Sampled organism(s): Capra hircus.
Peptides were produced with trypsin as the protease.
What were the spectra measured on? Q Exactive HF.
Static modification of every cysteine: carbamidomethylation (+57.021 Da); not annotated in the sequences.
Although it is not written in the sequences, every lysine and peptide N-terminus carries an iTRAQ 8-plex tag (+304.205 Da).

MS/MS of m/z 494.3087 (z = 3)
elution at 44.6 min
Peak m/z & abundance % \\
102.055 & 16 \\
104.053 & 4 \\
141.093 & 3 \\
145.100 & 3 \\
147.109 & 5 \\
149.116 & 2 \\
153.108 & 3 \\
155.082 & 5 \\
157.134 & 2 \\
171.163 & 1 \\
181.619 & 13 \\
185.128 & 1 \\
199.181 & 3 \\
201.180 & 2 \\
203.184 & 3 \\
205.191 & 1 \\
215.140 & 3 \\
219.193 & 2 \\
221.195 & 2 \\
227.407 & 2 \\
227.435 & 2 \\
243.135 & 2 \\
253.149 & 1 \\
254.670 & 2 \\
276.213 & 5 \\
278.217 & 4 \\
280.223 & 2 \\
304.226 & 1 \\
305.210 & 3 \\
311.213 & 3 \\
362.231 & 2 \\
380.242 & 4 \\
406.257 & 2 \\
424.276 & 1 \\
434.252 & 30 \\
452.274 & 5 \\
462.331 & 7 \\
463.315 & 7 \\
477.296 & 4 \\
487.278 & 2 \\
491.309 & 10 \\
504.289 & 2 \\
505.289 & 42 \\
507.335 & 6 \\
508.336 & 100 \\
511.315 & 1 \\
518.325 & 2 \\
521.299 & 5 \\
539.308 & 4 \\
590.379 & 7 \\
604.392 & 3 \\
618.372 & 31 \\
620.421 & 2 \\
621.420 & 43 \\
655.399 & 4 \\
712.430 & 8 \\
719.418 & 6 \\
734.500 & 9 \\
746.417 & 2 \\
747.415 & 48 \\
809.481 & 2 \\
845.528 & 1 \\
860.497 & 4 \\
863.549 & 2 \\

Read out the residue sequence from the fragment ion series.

The 3+ precursor ion, m/z 494.3087, has neutral mass 1479.904 Da.

The y ladder begins at 19.018 (water plus a proton) and is read from the C-terminus:
y2 508.336: +489.318 = a gap (could be G + K(+304.21), in either order)
y3 621.420: +113.084 = L/I
y4 734.500: +113.080 = L/I
y5 863.549: +129.049 = E
How far from the last y ion to MH+? 617.36 = residues left unassigned

The b ladder begins at 1.007 (a proton) and is read from the N-terminus:
b1 434.252: +433.245 = tentatively E, after taking off the terminal +304.21
b2 505.289: +71.037 = A
b3 618.372: +113.083 = L/I
b4 747.415: +129.043 = E
b5 860.497: +113.082 = L/I
Delta (MH+ - H2O - last b): 602.40 = residues left unassigned

So far the sequence reads (433.245 Da)ALELL(489.318 Da), with masses in place of the unread parts. Any L could be I.

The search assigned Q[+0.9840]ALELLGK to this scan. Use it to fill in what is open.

433.245: [+304.2054]-Q[+0.9840], 433.248 by calculation
489.318: GK[+304.2054], 489.322 by calculation
Total: 1479.912 Da calculated, 1479.904 Da from the precursor.

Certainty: firm, 99%
Identified fragments:
508.336,y2
254.670,y2^2
621.420,y3
311.213,y3^2
734.500,y4
863.549,y5
434.252,b1
505.289,b2
618.372,b3
747.415,b4
860.497,b5
491.309,y2-17
604.392,y3-17
845.528,y5-18
487.278,b2-18
406.257,a1
477.296,a2
590.379,a3
719.418,a4
157.134,int AL-28
185.128,int AL
102.055,immonium E
305.210,whole tag